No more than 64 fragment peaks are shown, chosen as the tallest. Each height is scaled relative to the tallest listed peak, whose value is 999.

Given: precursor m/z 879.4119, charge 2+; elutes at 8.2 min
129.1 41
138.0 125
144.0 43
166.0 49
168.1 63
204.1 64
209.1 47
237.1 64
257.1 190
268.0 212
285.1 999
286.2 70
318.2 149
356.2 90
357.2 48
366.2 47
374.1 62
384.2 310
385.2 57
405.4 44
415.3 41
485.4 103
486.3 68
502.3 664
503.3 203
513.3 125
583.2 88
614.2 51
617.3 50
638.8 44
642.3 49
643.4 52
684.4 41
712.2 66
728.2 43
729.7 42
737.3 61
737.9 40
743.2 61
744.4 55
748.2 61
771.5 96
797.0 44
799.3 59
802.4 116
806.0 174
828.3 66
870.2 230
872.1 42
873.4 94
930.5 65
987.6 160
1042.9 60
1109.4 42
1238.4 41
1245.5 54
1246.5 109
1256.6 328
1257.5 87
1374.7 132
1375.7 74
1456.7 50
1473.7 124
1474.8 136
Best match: FHVEEEGKGQDPSGNK, near certain, 99%
Formula: C74H112N22O28
Theoretical neutral mass: 1756.8016 Da
Precursor mass error: +4.3 ppm
Intensity explained: 70%
Bond coverage: 12 of 15
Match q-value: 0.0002
Taxon: Sus scrofa
Measured neutral mass: 1756.809 Da
Order not shown by the fragments: G9-Q10, G14-K16
Marked peaks: [(129.1, "y1-H2O"), (257.1, "a2"), (285.1, "b2"), (318.2, "y3"), (356.2, "a3"), (366.2, "b3-H2O"), (384.2, "b3"), (385.2, "b3 isotope"), (405.4, "y4"), (485.4, "a4 or y10-H2O^2+"), (502.3, "y5"), (503.3, "y5 isotope"), (513.3, "b4"), (617.3, "y6"), (642.3, "b5"), (771.5, "b6"), (802.4, "y8"), (806.0, "y15^2+"), (828.3, "b7"), (870.2, "p-H2O^2+"), (930.5, "y9"), (987.6, "y10"), (1245.5, "y12"), (1256.6, "b11"), (1257.5, "b11 isotope"), (1374.7, "y13"), (1375.7, "y13 isotope"), (1456.7, "y14-NH3"), (1473.7, "y14"), (1474.8, "y14 isotope")]

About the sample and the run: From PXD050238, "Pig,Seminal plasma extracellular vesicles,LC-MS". The sample comes from Sus scrofa domesticus. Extracellular vesicles isolated from seminal plasma by differential ultracentrifugation and 0.22 µm filtration; lysed in 8 M urea, reduced, alkylated, trypsin-digested by FASP; C18 nano-LC with 12-step separation on Orbitrap Fusion, data-dependent MS/MS. Conditions of this sample: strain: Yorkshire; material: seminal plasma extracellular vesicles; extract: ultracentrifugation-isolated vesicles, urea lysis, FASP trypsin digest. The enzyme used for digestion was trypsin. MS2 spectra: HCD, acquired on Orbitrap Fusion. MS2 resolution: low (0.5 m/z tolerance).